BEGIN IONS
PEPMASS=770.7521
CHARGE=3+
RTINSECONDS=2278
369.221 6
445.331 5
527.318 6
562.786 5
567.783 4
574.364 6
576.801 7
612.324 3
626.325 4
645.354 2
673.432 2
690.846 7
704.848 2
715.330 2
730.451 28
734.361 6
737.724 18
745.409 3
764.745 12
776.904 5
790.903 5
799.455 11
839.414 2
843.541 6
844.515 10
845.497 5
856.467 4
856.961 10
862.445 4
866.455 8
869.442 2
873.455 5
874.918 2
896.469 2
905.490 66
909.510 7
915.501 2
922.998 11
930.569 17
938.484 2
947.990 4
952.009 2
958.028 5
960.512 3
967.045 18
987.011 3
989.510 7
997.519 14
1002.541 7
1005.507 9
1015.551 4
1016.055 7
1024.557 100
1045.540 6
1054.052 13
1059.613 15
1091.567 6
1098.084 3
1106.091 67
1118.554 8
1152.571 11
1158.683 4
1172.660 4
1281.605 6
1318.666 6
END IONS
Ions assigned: 574.364 y(5) | 673.432 y(6) | 730.451 y(7) | 843.541 y(8) | 930.569 y(9) | 1059.613 y(10) | 1158.683 y(11) | 967.045 y(17)^2 | 1024.557 y(18)^2 | 1106.091 y(19)^2 | 1005.507 b(8) | 1152.571 b(9) | 626.325 b(10)^2 | 690.846 b(11)^2 | 734.361 b(12)^2 | 790.903 b(13)^2 | 997.519 b(17)^2 | 1054.052 b(18)^2 | 958.028 y(17)-18^2 | 1015.551 y(18)-18^2 | 1016.055 y(18)-17^2 | 567.783 b(9)-18^2 | 1045.540 b(18)-17^2 | 764.745 parent-18^3
Peptide matches:
1) VYDDEVRKFVESLGVEKIGK (confidence 99%)
Mods: none
Chemical formula: C104H168N26O33
Calculated mass: 2309.2267 Da
Mass error: +3.4 ppm
Backbone bonds with an ion: 13 of 19
Residues the ladder does not order: D4-K8, E16-K17, G19-K20

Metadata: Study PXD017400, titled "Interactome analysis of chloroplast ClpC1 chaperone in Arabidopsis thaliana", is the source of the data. Source organism: Arabidopsis thaliana. Conditions of this sample: material: rosette leaf, StrepTactin affinity eluate. Digestion of the proteins employed trypsin. The instrument used was Q Exactive.